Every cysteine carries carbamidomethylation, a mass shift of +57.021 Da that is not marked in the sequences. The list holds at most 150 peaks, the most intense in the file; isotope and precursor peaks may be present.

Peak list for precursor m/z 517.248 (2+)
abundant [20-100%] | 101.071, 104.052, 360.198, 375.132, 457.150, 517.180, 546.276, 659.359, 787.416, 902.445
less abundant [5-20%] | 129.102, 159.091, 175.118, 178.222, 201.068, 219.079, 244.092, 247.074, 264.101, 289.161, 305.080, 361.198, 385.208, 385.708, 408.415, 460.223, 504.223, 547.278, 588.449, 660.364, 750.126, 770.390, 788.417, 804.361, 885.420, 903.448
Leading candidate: MDQLWANR
P(correct): 99%
Modified residues: none | Monoisotopic mass: 1032.4811 Da | Share of listed intensity explained: 76% | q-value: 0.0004 | Protein: Glycosyl hydrolase family protein 76 (MSMEG_0740, A0QQF8) | Taxon: Mycolicibacterium smegmatis | Stretches of unproven order: none
What each peak is: y1+ (175.118), y2+ (289.161), y3+ (360.198), y4+ (546.276), y5+ (659.359), y6+ (787.416), y7+ (902.445), b2+ (247.074), b3+ (375.132), y6-NH3+ (770.390), y7-NH3+ (885.420), a2+ (219.079), int. DQ (244.092), imm. Q (101.071), imm. M (104.052), imm. W (159.091), y3+ M+1 (361.198), y4+ M+1 (547.278), y5+ M+1 (660.364), y6+ M+1 (788.417), y7+ M+1 (903.448)

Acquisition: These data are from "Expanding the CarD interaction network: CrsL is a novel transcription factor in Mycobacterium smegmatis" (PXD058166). Sample species: Mycolicibacterium smegmatis. Sample conditions: material: cells; genotype: wild type (untagged); time: stationary phase (24 h); medium: Middlebrook 7H9 with 0.2% glycerol and 0.05% Tween 80; extract: anti-FLAG immunoprecipitation eluate. Enzyme used for proteolysis: trypsin. Acquired on Orbitrap Fusion Lumos with HCD.